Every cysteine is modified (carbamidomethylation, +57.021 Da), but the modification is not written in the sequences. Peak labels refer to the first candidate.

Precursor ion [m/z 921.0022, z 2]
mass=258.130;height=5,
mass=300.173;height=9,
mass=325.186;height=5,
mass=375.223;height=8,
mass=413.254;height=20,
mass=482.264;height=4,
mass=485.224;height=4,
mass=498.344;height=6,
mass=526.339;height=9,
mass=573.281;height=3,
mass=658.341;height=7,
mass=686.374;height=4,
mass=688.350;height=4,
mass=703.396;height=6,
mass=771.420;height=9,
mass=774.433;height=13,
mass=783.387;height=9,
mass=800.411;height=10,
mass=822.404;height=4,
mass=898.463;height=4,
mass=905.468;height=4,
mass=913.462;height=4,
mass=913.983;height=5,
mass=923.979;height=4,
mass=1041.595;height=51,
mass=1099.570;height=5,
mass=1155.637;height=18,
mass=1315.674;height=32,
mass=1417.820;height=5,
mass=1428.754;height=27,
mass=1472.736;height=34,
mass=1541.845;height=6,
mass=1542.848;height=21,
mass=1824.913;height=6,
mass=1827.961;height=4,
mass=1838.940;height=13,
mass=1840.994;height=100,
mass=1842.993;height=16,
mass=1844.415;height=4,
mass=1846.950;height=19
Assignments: none made
Matches: no confident match

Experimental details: The sample is from Homo sapiens. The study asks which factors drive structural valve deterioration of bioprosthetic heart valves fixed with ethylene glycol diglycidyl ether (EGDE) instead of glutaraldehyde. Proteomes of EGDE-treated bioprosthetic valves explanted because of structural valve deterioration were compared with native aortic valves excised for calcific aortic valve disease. Cleavage enzyme: trypsin. MS/MS acquired on maXis.